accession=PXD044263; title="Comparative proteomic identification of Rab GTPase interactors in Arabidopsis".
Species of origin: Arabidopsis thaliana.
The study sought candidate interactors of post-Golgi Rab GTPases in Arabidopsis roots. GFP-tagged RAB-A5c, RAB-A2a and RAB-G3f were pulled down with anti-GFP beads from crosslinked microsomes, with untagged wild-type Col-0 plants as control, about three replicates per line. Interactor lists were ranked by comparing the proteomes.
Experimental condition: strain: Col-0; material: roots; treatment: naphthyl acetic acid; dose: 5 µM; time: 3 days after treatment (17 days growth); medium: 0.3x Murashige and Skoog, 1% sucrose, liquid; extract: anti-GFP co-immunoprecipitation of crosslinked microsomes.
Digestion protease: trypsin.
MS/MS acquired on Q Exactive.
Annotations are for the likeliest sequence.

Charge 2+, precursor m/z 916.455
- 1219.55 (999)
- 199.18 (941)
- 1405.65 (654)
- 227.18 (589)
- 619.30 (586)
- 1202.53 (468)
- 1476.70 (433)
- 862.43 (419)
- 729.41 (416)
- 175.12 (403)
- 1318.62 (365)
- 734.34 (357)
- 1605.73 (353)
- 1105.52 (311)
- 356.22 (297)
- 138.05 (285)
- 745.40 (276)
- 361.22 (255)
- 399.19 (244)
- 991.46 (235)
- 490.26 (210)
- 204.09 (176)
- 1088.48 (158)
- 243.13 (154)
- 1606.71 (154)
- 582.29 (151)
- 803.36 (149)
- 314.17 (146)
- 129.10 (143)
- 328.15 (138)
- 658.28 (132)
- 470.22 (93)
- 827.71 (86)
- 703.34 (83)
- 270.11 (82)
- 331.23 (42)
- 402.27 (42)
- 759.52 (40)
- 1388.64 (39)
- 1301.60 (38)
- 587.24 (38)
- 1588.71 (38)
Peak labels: 175.12 = y1; 361.22 = y3; 490.26 = y4; 619.30 = y5; 734.34 = y6; 862.43 = y7; 991.46 = y8; 1105.52 = y9; 1219.55 = y10; 1318.62 = y11; 1405.65 = y12; 703.34 = y12^2+; 1476.70 = y13; 1605.73 = y14; 803.36 = y14^2+; 227.18 = b2; 356.22 = b3; 1088.48 = y9-NH3; 1202.53 = y10-NH3; 1301.60 = y11-NH3; 1388.64 = y12-NH3; 1588.71 = y14-NH3; 199.18 = a2; 243.13 = internal LE; 314.17 = internal LEA
Suggested sequence: LLEASVNNEKDEESVR
P(correct): 0.99
Calculated mass: 1830.8959 Da | Explained intensity: 77% | Cleavages seen: 13 of 15 | Measured neutral mass: 1830.895 Da | Stretches of unproven order: S14-V15